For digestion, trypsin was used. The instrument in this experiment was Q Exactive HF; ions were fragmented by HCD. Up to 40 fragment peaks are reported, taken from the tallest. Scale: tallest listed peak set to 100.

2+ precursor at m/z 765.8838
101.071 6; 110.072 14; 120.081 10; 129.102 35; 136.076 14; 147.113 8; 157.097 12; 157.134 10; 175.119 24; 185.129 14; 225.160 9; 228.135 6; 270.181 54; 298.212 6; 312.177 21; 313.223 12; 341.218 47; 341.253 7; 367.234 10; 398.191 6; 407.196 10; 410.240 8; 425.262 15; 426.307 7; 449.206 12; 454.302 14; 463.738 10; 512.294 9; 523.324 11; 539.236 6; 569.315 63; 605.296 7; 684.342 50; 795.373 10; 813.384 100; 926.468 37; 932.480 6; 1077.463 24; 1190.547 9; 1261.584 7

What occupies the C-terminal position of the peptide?
The residue is arginine (R).

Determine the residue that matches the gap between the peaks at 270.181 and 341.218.
The observed gap, 71.037, agrees with the residue mass of alanine (A), 71.037.

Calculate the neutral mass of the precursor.
Take the m/z, subtract 1.00728, multiply what remains by 2, and you get 1529.753 Da.

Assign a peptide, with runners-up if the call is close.
GVIALC(+47.98)IEDGSIHR (90%)

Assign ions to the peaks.
Imm-H: 110.072
a_2: 129.102
b_2: 157.097
internal IA-CO: 157.134
y_1: 175.119
internal IA: 185.129
b_3: 270.181
internal IAL: 298.212
y_2: 312.177
a_4: 313.223
b_4: 341.218
y_7-H2O(2+): 398.191
y_7(2+): 407.196
y_3: 425.262
a_5: 426.307
internal IALC(+47.98): 449.206
b_5: 454.302
y_8(2+): 463.738
y_4: 512.294
y_9(2+): 539.236
y_5: 569.315
b_6: 605.296
y_6: 684.342
y_7-H2O: 795.373
y_7: 813.384
y_8: 926.468
y_9: 1077.463
y_10: 1190.547
y_11: 1261.584

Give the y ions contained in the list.
y1, y2, y3, y4, y5, y6, y7, y8, y9, y10 and y11.

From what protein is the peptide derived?
Succinate dehydrogenase [ubiquinone] flavoprotein subunit, mitochondrial (Sdha, Q8K2B3), residues 233 to 246.

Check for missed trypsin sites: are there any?
There are none.